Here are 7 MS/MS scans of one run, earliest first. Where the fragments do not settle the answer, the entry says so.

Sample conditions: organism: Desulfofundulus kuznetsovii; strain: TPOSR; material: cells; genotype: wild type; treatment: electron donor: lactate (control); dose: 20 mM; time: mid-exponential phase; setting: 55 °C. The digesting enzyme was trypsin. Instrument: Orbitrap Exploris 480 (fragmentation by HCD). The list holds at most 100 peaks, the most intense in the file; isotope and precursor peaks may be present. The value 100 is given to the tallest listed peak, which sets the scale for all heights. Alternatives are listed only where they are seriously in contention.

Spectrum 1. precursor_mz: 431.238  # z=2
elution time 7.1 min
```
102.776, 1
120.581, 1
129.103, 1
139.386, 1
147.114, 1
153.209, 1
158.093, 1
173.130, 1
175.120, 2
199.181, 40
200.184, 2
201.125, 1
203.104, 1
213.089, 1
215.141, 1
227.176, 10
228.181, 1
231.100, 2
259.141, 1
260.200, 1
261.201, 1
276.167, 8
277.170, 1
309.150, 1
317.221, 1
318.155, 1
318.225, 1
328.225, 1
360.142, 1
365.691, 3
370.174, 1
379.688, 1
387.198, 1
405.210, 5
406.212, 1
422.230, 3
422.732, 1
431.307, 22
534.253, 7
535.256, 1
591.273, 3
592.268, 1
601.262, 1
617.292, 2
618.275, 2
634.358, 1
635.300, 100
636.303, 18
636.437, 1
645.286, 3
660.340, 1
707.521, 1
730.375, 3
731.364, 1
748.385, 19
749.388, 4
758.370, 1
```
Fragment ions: y1-17 (158.093); y1 (175.120); a2 (199.181); a2+i (200.184); int(TE-28) (203.104); int(TE-18) (213.089); int(IT) (215.141); b2 (227.176); b2+i (228.181); int(TE) (231.100); y2-17 (259.141); y2 (276.167); y2+i (277.170); y5-18(2+) (309.150); y5(2+) (318.155); b3 (328.225); int(TEE) (360.142); y6-18(2+) (365.691); y3-18 (387.198); y3 (405.210); y3+i (406.212); precursor-18(2+) (422.230); precursor-18(2+)+i (422.732); y4 (534.253); y4+i (535.256); y5-18 (617.292); y5-17 (618.275); y5 (635.300); y5+i (636.303); y6-18 (730.375); y6-17 (731.364); y6 (748.385); y6+i (749.388)
Proposed peptide: IITEETR 50% / LLTEETR 50%
Measured neutral mass: 860.461 Da

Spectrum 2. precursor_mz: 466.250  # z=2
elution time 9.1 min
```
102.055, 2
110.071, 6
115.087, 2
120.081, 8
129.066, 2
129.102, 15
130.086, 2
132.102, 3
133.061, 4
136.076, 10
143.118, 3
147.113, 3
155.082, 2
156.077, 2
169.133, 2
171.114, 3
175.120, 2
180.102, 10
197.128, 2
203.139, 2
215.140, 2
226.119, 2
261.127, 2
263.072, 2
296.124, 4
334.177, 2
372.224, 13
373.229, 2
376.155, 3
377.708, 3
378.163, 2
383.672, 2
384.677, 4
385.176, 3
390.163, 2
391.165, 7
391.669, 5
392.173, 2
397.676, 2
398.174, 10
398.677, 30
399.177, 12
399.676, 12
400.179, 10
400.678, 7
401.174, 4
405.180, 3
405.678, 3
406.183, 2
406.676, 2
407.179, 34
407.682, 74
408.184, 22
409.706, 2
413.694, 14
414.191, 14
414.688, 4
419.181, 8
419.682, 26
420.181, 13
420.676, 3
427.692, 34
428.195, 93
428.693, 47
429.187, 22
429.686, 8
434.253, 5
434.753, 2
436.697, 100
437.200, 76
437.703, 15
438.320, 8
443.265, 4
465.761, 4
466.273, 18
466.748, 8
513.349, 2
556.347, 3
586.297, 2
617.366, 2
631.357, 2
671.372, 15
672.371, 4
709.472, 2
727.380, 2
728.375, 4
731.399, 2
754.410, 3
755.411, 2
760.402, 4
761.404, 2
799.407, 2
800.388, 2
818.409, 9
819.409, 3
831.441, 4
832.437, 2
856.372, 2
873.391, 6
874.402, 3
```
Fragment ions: y1-18 (129.102); y1-17 (130.086); y1 (147.113); b2-64 (197.128); b2 (261.127); y4 (372.224); y4+i (373.229); b3 (376.155); y8-64(2+) (377.708); y8(2+) (409.706); precursor-64(2+) (434.253); precursor-64(2+)+i (434.753); y5 (443.265); y6 (556.347); y7 (671.372); y7+i (672.371); y8-64 (754.410); y8-64+i (755.411); y8-18 (800.388); y8 (818.409); y8+i (819.409)
Proposed peptide: IM[+15.9949]DLAPGAK 90%
Modified residues: oxidation on M2 | Measured neutral mass: 930.485 Da

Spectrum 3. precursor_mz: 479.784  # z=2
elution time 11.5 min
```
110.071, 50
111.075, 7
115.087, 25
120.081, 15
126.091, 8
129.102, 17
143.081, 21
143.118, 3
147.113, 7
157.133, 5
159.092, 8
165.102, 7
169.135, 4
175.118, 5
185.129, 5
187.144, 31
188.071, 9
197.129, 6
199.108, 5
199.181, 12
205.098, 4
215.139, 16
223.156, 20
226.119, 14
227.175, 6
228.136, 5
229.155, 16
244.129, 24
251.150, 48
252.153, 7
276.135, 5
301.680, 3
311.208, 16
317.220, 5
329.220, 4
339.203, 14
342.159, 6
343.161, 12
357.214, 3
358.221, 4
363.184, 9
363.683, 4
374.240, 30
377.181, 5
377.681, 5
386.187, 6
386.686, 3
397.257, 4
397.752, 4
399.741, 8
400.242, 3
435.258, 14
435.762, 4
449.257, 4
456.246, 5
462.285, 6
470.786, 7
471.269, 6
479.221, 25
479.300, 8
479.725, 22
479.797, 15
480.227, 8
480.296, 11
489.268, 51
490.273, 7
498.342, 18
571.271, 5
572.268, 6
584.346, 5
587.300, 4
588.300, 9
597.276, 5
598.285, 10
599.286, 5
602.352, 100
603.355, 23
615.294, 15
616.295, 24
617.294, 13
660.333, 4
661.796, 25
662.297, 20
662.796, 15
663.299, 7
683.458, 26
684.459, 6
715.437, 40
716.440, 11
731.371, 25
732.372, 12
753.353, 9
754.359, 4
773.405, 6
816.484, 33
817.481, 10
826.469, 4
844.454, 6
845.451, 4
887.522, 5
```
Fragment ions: a2 (115.087); immonium K(ac)-17 (126.091); y1-18 (129.102); b2 (143.081); immonium K(ac) (143.118); y1 (147.113); b3-18 (226.119); b3 (244.129); y5(2+) (301.680); y2 (317.220); a4 (329.220); b4-18 (339.203); int(DGK[+42.0106]) (343.161); b4 (357.214); y6(2+) (358.221); y3 (374.240); y7-18(2+) (399.741); y7-18(2+)+i (400.242); y8-18(2+) (435.258); y8-18(2+)+i (435.762); int(IDGK[+42.0106]) (456.246); precursor-17(2+) (471.269); y4 (489.268); y4+i (490.273); y5-18 (584.346); y5 (602.352); y5+i (603.355); y6 (715.437); y6+i (716.440); y7 (816.484); y7+i (817.481); y8 (887.522)
Proposed peptide: AATLIDGK[+42.0106]K 99%
Modified residues: acetylation on K8 | Measured neutral mass: 957.553 Da

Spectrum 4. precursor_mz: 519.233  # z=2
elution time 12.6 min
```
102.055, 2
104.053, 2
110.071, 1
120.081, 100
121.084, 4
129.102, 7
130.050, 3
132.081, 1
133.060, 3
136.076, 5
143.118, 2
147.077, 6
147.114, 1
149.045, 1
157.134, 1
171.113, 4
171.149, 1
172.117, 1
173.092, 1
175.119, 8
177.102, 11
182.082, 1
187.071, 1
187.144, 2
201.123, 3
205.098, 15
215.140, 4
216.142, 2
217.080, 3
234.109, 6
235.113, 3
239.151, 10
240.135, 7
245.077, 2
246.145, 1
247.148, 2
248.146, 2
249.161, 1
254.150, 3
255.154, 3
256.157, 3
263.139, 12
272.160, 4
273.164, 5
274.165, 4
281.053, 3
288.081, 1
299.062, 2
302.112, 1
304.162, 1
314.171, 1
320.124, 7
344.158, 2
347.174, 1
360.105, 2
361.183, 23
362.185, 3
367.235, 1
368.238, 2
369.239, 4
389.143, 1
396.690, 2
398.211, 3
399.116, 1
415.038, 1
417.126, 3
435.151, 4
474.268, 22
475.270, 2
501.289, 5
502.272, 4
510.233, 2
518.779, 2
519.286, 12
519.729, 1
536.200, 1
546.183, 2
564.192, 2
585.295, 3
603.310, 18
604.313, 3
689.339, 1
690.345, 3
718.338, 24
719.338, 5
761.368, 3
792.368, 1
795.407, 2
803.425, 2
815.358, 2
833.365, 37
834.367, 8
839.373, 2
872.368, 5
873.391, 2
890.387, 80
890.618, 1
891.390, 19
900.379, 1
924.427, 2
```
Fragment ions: immonium E (102.055); immonium F (120.081); immonium F+i (121.084); int(IG-28) (143.118); int(IG) (171.113); y1 (175.119); a2 (177.102); int(GE) (187.071); b2 (205.098); int(DE) (245.077); int(GDD) (288.081); b3-18 (302.112); y2 (304.162); b3 (320.124); y3-17 (344.158); int(DDE) (360.105); y3 (361.183); y3+i (362.185); int(GDDE) (417.126); b4 (435.151); y4 (474.268); y4+i (475.270); a5 (536.200); b5-18 (546.183); b5 (564.192); y5-18 (585.295); y5 (603.310); y5+i (604.313); y6 (718.338); y6+i (719.338); y7-18 (815.358); y7 (833.365); y7+i (834.367); y8-18 (872.368); y8 (890.387); y8+i (891.390)
Proposed peptide: FGDDEIGER 99%
Modified residues: none | Measured neutral mass: 1036.451 Da

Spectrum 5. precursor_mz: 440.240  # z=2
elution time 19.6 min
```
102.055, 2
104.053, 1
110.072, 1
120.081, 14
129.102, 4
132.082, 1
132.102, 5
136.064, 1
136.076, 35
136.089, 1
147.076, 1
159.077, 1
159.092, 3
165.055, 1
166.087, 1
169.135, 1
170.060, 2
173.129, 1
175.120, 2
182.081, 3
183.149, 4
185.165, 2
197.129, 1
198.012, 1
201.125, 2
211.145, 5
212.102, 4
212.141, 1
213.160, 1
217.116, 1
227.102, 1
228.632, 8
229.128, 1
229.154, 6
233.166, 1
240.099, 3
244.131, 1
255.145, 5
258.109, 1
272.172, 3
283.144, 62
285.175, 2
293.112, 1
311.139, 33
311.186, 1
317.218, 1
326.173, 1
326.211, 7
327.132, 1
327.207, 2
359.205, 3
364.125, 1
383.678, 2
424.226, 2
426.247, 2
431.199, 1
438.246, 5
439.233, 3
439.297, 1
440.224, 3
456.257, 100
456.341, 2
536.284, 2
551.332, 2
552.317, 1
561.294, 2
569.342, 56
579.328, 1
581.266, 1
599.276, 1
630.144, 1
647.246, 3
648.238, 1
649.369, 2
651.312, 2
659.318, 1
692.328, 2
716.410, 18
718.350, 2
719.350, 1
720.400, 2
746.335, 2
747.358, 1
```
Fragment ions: immonium F (120.081); immonium Y (136.076); y1 (175.120); int(LP-28) (183.149); int(LP) (211.145); y4(2+) (228.632); y2-17 (255.145); y2 (272.172); a2 (283.144); y5(2+) (285.175); b2 (311.139); y3 (359.205); b3 (424.226); y4-18 (438.246); y4 (456.257); y5-18 (551.332); y5-17 (552.317); y5 (569.342); y6 (716.410)
Proposed peptide: YFLPSPR 95%
Modified residues: none | Measured neutral mass: 878.465 Da

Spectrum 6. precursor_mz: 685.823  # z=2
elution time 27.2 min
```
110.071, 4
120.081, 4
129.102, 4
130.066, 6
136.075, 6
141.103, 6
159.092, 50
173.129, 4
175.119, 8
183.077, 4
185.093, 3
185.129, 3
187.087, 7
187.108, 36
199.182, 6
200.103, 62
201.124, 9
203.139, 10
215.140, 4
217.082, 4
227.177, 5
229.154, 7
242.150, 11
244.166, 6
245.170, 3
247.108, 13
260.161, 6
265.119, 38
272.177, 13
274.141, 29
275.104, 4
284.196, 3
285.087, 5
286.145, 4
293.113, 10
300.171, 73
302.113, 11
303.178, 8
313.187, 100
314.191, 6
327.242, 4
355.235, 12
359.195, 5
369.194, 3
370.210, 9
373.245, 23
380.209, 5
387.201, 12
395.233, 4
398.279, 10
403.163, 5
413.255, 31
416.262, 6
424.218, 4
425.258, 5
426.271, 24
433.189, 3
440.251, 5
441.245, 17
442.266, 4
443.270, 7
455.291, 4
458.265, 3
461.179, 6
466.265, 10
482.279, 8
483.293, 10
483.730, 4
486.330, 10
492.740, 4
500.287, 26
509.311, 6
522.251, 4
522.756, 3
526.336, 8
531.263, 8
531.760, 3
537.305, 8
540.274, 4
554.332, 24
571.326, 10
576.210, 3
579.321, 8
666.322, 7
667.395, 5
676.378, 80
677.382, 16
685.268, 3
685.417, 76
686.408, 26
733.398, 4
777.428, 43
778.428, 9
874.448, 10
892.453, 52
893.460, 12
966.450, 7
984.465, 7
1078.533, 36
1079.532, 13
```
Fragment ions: immonium Y (136.075); immonium W (159.092); y1 (175.119); a2 (265.119); b2-18 (275.104); b2 (293.113); y2 (303.178); y6-18(2+) (380.209); int(WDT) (403.163); y3 (416.262); b3-18 (461.179); b4-18 (576.210); y4 (579.321); y5 (676.378); y5+i (677.382); y6 (777.428); y6+i (778.428); y7-18 (874.448); y7 (892.453); y7+i (893.460); y8 (1078.533); y8+i (1079.532)
Proposed peptide: EYWDTPYIQR 99%
Modified residues: none | Measured neutral mass: 1369.631 Da

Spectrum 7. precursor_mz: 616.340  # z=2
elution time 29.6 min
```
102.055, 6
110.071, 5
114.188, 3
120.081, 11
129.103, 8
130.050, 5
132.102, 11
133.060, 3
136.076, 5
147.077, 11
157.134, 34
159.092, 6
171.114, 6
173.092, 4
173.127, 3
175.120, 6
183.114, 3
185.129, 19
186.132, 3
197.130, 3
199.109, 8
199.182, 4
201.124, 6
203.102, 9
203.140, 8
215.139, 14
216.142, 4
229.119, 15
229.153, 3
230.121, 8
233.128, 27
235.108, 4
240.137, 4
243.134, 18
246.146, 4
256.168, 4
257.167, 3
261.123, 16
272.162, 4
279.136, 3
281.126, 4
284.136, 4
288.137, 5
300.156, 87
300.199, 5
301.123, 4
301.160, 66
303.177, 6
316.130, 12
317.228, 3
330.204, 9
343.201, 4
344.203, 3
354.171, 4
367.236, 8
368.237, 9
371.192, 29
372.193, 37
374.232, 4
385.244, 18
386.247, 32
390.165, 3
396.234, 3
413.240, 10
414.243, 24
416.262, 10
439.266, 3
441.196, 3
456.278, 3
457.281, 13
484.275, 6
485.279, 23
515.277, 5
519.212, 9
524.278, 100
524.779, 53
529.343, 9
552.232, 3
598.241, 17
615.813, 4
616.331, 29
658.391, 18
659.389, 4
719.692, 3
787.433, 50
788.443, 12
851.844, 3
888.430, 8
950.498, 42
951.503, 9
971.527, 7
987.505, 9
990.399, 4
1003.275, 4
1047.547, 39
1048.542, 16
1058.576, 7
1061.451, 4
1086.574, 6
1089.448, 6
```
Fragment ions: immonium E (102.055); immonium Y (136.076); a2 (157.134); y1 (175.120); b2 (185.129); b2+i (186.132); y2 (303.177); int(PYE) (390.165); y3 (416.262); int(EILQ) (484.275); y8-18(2+) (515.277); int(PYEE) (519.212); y8(2+) (524.278); y8(2+)+i (524.779); y4 (529.343); y5 (658.391); y5+i (659.389); y6 (787.433); y6+i (788.443); y7 (950.498); y7+i (951.503); y8 (1047.547); y8+i (1048.542)
Proposed peptide: ALPYEEILQR 99%
Modified residues: none | Measured neutral mass: 1230.665 Da